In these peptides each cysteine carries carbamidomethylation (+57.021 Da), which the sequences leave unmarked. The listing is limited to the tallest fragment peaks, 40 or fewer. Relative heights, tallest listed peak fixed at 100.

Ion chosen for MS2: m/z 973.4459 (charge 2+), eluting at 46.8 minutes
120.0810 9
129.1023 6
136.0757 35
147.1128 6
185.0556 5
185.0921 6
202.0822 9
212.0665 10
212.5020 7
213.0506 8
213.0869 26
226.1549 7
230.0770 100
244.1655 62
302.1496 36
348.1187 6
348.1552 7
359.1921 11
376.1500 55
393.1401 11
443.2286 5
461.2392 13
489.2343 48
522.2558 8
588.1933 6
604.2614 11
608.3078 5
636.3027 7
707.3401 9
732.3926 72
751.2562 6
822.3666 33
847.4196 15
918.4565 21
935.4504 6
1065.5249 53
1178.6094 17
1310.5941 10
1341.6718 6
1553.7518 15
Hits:
* DNYPDYIFADPLYDPK, 0.99
Modifications: none; Chemical formula: C92H124N18O29; Theoretical neutral mass: 1944.8782 Da; Matched intensity: 82%; Bonds covered: 12 of 15; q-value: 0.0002; Neutral mass: 1944.877 Da; Peptide ends: one end was not made by the enzyme
Ion assignments:
120.0810 9 F immonium
129.1023 6 y_1-H2O
136.0757 35 Y immonium
147.1128 6 y_1
185.0556 5 unknown
185.0921 6 internal-PD-CO
202.0822 9 a_2
212.0665 10 b_2-H2O
212.5020 7 unknown
213.0506 8 b_2-NH3
213.0869 26 internal-PD
226.1549 7 y_2-H2O
230.0770 100 b_2
244.1655 62 y_2
302.1496 36 unknown
348.1187 6 unknown
348.1552 7 unknown
359.1921 11 y_3
376.1500 55 internal-YPD
393.1401 11 b_3
443.2286 5 unknown
461.2392 13 unknown
489.2343 48 internal-PDYI
522.2558 8 y_4
588.1933 6 b_5-NH3
604.2614 11 unknown
608.3078 5 unknown
636.3027 7 internal-PDYIF
707.3401 9 internal-PDYIFA
732.3926 72 y_6
751.2562 6 b_6-NH3
822.3666 33 unknown
847.4196 15 y_7
918.4565 21 y_8
935.4504 6 unknown
1065.5249 53 y_9
1178.6094 17 y_10
1310.5941 10 unknown
1341.6718 6 y_11
1553.7518 15 y_13

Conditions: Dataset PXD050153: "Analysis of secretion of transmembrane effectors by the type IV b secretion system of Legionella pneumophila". The sample was taken from Legionella pneumophila. The peptides result from digestion with trypsin. Run on Q Exactive, fragmented with HCD.